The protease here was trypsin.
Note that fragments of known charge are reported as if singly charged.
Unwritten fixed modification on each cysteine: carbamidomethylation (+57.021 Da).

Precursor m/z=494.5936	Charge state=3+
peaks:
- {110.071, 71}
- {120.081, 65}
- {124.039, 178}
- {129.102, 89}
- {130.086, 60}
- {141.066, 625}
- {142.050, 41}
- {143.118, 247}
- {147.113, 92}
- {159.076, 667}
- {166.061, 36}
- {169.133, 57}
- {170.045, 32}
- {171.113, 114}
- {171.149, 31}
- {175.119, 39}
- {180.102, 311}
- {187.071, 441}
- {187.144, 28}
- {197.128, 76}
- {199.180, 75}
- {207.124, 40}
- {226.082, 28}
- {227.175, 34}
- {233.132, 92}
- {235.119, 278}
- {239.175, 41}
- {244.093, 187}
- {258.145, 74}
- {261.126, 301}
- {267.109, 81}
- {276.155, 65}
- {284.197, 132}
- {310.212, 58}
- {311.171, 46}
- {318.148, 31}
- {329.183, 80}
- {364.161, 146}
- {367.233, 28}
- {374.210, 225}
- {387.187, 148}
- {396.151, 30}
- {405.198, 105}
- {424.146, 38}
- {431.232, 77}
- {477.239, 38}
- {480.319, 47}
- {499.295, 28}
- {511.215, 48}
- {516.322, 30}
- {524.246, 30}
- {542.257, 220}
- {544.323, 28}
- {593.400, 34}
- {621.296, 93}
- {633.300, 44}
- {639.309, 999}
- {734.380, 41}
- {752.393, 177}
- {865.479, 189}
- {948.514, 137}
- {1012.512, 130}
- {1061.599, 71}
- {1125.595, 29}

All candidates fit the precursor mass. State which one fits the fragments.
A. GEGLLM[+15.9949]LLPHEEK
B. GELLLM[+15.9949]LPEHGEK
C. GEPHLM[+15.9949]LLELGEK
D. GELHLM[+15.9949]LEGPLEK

Candidate A. b and y ions with a match: 11 for A, 3 for B, 5 for C and 3 for D.

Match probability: 99%
Marked peaks: {"110.071": "immonium H", "129.102": "y1-H2O", "130.086": "y1-NH3", "143.118": "internal GL-CO", "147.113": "y1", "159.076": "a2", "171.113": "internal GL", "187.071": "b2", "199.180": "internal LL-CO", "207.124": "internal PH-CO", "226.082": "b3-H2O", "227.175": "internal LL", "233.132": "internal LM[+15.9949]-CO", "235.119": "internal PH", "244.093": "b3", "258.145": "y2-H2O", "261.126": "internal LM[+15.9949]", "267.109": "internal HE", "276.155": "y2", "284.197": "internal GLL", "364.161": "internal PHE", "374.210": "internal LLM[+15.9949]", "387.187": "y3-H2O", "396.151": "internal HEE", "405.198": "y3", "431.232": "internal GLLM[+15.9949]", "524.246": "y4-H2O", "542.257": "y4", "621.296": "y5-H2O", "639.309": "y5", "734.380": "y6-H2O", "752.393": "y6", "865.479": "y7", "948.514": "y8-CH4SO", "1012.512": "y8", "1061.599": "y9-CH4SO", "1125.595": "y9"}